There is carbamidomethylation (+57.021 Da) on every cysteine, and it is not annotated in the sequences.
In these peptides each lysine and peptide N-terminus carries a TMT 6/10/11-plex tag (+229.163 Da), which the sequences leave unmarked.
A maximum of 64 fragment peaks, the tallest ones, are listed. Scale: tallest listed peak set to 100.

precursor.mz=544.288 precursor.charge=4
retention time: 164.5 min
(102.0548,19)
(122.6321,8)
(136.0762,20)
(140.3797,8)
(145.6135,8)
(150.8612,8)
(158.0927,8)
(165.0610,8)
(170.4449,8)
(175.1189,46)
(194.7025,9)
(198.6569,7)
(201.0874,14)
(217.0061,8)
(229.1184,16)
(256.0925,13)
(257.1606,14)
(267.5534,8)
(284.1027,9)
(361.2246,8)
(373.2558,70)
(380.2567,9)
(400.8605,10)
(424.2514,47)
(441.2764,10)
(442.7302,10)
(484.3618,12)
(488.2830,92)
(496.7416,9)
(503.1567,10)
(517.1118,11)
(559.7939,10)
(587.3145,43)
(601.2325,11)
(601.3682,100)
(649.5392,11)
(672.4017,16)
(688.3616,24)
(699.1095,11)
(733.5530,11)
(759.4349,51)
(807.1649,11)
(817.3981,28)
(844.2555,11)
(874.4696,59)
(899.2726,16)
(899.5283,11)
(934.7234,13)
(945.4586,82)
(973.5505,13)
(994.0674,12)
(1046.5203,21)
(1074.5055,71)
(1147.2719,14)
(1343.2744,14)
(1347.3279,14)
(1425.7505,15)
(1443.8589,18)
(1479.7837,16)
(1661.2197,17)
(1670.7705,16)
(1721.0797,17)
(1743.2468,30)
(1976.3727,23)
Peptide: GHYTEGAELIDSALDVVR (near certain)
Molecular formula: C92[13C]4H153N24[15N]O32
Calculated monoisotopic mass: 2173.1218 Da
Share of listed intensity explained: 60%
Cleavages seen: 13 of 17
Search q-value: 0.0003
Species: Mytilus galloprovincialis
Order not fixed by the main ion series: G1-H2, G6-A7
Assignments:
(102.0548,19) (immonium E)
(122.6321,8) (?)
(136.0762,20) (immonium Y)
(140.3797,8) (?)
(145.6135,8) (?)
(150.8612,8) (?)
(158.0927,8) (y1-NH3)
(165.0610,8) (?)
(170.4449,8) (?)
(175.1189,46) (y1)
(194.7025,9) (?)
(198.6569,7) (?)
(201.0874,14) (internal-AE)
(217.0061,8) (?)
(229.1184,16) (internal-ID)
(256.0925,13) (?)
(257.1606,14) (y2-NH3)
(267.5534,8) (?)
(284.1027,9) (?)
(361.2246,8) (?)
(373.2558,70) (y3)
(380.2567,9) (?)
(400.8605,10) (?)
(424.2514,47) (b2)
(441.2764,10) (?)
(442.7302,10) (?)
(484.3618,12) (?)
(488.2830,92) (y4)
(496.7416,9) (?)
(503.1567,10) (?)
(517.1118,11) (?)
(559.7939,10) (?)
(587.3145,43) (b3)
(601.2325,11) (?)
(601.3682,100) (y5)
(649.5392,11) (?)
(672.4017,16) (y6)
(688.3616,24) (b4)
(699.1095,11) (?)
(733.5530,11) (?)
(759.4349,51) (y7)
(807.1649,11) (?)
(817.3981,28) (b5)
(844.2555,11) (?)
(874.4696,59) (y8)
(899.2726,16) (?)
(899.5283,11) (?)
(934.7234,13) (?)
(945.4586,82) (b7)
(973.5505,13) (?)
(994.0674,12) (?)
(1046.5203,21) (?)
(1074.5055,71) (b8)
(1147.2719,14) (?)
(1343.2744,14) (?)
(1347.3279,14) (?)
(1425.7505,15) (?)
(1443.8589,18) (?)
(1479.7837,16) (?)
(1661.2197,17) (?)
(1670.7705,16) (?)
(1721.0797,17) (?)
(1743.2468,30) (?)
(1976.3727,23) (?)

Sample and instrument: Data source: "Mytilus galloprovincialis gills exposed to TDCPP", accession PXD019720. The sample under study is from Mytilus galloprovincialis. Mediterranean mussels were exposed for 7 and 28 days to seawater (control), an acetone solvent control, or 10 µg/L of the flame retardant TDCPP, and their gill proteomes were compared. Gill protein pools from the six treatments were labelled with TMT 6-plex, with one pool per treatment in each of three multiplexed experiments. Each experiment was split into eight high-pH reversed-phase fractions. Sample conditions: run type: fraction series; material: gills; mixed conditions: control, solvent control (acetone) and TDCPP 10 µg/L at 7 and 28 days; extract: high pH reversed-phase peptide fraction; fraction: fraction 4. Proteins were digested with trypsin. MS instrument: LTQ Orbitrap Elite.